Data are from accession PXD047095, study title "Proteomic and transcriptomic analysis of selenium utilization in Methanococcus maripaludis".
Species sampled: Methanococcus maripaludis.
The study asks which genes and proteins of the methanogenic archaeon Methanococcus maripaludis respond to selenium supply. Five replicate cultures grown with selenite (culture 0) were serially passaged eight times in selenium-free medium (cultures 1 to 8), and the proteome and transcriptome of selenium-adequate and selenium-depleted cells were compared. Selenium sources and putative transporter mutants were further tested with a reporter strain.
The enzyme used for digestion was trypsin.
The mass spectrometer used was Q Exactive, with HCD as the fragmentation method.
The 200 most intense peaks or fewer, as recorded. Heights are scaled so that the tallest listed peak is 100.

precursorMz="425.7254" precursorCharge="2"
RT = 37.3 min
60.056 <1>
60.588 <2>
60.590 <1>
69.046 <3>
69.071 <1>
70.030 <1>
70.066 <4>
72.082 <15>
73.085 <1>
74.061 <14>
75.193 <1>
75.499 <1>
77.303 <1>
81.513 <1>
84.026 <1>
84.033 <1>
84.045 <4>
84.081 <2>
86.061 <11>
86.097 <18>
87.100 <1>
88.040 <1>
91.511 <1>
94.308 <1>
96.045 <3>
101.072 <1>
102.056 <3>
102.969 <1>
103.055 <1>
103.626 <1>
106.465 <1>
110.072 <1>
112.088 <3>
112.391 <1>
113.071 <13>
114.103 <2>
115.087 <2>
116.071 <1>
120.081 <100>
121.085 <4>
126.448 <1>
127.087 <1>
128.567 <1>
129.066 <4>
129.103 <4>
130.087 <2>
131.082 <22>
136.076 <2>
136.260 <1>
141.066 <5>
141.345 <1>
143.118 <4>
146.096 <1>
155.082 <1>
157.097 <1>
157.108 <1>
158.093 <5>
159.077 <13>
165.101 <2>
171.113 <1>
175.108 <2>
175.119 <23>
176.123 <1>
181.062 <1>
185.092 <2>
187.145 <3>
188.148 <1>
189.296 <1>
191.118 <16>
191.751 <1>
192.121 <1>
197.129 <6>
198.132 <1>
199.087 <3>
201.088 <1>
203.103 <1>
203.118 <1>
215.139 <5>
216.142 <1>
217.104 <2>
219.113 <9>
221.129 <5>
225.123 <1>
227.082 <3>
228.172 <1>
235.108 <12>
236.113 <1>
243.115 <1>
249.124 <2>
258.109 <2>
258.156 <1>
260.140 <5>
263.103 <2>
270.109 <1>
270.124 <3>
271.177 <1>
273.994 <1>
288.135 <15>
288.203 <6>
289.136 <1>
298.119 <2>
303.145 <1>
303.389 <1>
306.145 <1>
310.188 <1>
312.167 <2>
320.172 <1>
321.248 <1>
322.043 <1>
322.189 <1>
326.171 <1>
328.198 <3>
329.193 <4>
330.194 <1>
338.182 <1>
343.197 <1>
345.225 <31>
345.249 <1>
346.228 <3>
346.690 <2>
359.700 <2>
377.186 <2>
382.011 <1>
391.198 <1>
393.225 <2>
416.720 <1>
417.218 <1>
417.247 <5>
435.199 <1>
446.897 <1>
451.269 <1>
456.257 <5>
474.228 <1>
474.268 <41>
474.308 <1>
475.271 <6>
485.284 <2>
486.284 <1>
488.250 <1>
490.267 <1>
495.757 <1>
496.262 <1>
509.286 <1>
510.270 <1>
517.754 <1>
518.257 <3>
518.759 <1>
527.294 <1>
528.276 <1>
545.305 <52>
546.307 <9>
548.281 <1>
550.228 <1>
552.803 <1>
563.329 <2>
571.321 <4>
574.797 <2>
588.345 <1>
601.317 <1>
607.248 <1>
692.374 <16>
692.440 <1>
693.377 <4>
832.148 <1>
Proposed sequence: GTFAEGLR
Reliability: 0.99
Elemental formula: C37H59N11O12
Explained intensity: 67%
Bonds covered: 6 of 7
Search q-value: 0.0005
Peak annotations: immonium F (120.08) | y(5) (545.31) | y(4) (474.27) | y(3) (345.23) | y(1) (175.12) | a(2) (131.08) | immonium L/I (86.10) | y(6) (692.37) | FA-CO internal (191.12) | b(3)-H2O (288.14) | immonium T (74.06) | b(2) (159.08) | FA internal (219.11) | y(5) 13C (546.31) | y(4) 13C (475.27) | y(2) (288.20) | b(2)-H2O (141.07) | y(4)-H2O (456.26) | TF-CO internal (221.13) | y(1)-NH3 (158.09) | immonium F 13C (121.09) | immonium E-H2O (84.05) | y(6) 13C (693.38) | GL-CO internal (143.12) | immonium E (102.06) | y(3)-NH3 (328.20) | immonium R-NH3 (112.09) | y(3) 13C (346.23) | AEG internal (258.11) | y(6)++ (346.69) | TF internal (249.12) | b(4) (377.19) | b(3) (306.15) | AE internal (201.09) | precursor-H2O++ (416.72) | y(5)-H2O (527.29) | y(1)-H2O (157.11) | GL internal (171.11) | FA-CO internal 13C (192.12) | y(2)-NH3 (271.18) | y(5)-NH3 (528.28) | precursor-H2O++ 13C (417.22) | y(1) 13C (176.12) | b(3)-H2O 13C (289.14) | immonium L/I 13C (87.10)